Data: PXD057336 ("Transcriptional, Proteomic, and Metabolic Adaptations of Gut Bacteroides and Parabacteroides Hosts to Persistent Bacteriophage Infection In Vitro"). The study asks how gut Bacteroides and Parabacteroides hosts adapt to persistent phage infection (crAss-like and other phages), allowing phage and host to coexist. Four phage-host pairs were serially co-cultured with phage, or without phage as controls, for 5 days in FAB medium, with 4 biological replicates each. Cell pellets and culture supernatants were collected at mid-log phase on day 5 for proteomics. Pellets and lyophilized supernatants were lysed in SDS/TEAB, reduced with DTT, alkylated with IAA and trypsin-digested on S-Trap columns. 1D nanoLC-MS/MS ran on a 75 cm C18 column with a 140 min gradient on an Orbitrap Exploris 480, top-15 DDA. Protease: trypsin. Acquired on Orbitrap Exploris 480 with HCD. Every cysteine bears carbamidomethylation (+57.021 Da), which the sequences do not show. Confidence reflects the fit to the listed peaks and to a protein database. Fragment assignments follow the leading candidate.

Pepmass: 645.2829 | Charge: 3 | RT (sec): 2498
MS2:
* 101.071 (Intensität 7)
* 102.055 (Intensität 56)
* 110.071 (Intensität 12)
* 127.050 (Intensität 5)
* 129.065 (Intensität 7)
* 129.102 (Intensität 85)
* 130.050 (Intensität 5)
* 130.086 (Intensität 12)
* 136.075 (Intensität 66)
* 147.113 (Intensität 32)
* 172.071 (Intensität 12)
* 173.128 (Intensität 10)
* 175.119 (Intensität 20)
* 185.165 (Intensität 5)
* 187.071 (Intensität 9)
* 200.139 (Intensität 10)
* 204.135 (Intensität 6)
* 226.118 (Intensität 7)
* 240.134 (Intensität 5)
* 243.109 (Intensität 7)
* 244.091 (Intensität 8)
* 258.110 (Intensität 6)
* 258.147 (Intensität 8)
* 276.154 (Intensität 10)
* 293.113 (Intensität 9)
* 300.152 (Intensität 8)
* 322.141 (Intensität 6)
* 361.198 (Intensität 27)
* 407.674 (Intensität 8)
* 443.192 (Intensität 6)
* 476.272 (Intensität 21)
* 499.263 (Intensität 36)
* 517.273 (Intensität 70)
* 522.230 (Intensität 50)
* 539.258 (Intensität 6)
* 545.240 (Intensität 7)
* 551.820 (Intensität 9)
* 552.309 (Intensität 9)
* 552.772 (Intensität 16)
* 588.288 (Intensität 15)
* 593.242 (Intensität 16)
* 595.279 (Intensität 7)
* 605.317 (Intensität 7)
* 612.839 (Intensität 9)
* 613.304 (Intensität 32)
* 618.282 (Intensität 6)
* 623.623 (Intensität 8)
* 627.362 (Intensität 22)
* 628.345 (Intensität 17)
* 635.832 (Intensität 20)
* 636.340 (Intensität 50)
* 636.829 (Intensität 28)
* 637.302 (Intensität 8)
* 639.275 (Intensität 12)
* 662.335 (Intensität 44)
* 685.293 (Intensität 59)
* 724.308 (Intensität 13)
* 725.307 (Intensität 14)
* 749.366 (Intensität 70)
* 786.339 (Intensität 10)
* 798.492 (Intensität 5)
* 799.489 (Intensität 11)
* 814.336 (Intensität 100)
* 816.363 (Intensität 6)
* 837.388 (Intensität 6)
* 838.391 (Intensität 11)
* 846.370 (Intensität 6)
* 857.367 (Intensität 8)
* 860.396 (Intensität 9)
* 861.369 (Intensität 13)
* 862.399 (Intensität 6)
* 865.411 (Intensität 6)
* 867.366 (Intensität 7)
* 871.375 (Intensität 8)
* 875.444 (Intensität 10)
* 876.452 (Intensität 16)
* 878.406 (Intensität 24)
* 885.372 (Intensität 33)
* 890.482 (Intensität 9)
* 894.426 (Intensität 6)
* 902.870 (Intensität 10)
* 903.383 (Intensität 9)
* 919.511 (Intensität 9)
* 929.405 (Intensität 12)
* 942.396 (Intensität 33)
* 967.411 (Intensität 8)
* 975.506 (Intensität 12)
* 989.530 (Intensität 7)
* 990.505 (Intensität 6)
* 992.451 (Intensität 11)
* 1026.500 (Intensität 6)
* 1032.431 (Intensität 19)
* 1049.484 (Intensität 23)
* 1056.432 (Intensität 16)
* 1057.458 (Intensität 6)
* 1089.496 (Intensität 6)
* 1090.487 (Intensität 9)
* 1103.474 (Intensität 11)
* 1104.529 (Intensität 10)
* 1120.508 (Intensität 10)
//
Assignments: y1 = 147.113, y2 = 276.154, y4 = 476.272, y5 = 605.317, y6 = 662.335, y7 = 749.366, y8 = 878.406, y9 = 992.451, y10 = 1049.484, y11 = 1120.508, b4 = 522.230, b5 = 685.293, b6 = 814.336, b6++ = 407.674, b7 = 885.372, b7++ = 443.192, b8 = 942.396, b9 = 1056.432, b10++ = 593.242, y1-H2O = 129.102, y1-NH3 = 130.086, y2-H2O = 258.147, y5-NH3 = 588.288, y8-H2O = 860.396, y11-NH3 = 1103.474, b7-H2O = 867.366, a6 = 786.339, prec-H2O+++ = 639.275, internal-AG-CO = 101.071, internal-AG = 129.065, internal-GN = 172.071, internal-GE = 187.071, internal-AGN = 243.109, internal-NE = 244.091, internal-EAG = 258.110, internal-YE = 293.113, E immonium = 102.055, Y immonium = 136.075
Rank 1: RYSDYEAGNESGESLEK
Probability correct: 0.99
Other contenders: none close
Elemental formula: C80H120N22O34
Mass error: -3.5 ppm
Explained intensity: 55%
Cleavages seen: 12 of 16
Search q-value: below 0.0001
Observed mass: 1932.827 Da
Residues the ladder does not order: R1-D4, S14-L15